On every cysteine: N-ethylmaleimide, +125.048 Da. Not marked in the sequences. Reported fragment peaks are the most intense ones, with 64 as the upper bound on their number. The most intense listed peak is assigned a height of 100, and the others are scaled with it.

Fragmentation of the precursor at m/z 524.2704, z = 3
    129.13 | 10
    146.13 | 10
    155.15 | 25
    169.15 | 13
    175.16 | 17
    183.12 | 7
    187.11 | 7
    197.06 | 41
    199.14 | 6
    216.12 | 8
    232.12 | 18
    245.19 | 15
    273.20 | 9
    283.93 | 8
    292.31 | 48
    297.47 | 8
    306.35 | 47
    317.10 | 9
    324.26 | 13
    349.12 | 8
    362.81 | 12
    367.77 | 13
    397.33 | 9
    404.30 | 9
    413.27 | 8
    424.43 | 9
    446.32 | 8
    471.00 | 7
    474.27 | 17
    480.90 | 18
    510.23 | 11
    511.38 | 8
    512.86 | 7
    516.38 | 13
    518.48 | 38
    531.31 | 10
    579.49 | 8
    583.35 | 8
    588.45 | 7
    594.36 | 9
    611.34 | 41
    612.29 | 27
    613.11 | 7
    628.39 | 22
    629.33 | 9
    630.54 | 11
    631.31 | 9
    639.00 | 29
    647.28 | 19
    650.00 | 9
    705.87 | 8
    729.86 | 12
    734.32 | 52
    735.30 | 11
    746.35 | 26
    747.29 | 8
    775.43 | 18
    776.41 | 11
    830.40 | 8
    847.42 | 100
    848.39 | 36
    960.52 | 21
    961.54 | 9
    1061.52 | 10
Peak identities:
175.16  y1 +R
516.38  y4 +DLL
631.31  y5 +D
746.35  y6 +D
847.42  y7 +T
424.43  y7++
960.52  y8 +L
480.90  y8++
199.14  b1 +[+42.0106]-R
474.27  b3 +QF
611.34  b4 +H
306.35  b4++
362.81  b5++ +L
413.27  b6++ +T
471.00  b7++ +D
830.40  y7-NH3
594.36  b4-NH3
404.30  b6-H2O++
446.32  a3
583.35  a4
518.48  p-H2O+++
747.29  y6 M+1
848.39  y7 M+1
961.54  y8 M+1
Interpretation: [+42.0106]-RQFHLTDDDLLR [favoured, 80%]
Measured neutral mass: 1569.789 Da

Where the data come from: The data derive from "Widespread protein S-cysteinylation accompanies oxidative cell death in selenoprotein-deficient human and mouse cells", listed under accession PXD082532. Species listed for the study: Homo sapiens and Mus musculus. Conditions of this sample: extract: in-gel tryptic digest. Protein digestion was performed with trypsin. MS2 spectra: HCD, acquired on Orbitrap Fusion Lumos. Fragment masses are of low resolution, good to about 0.5 m/z.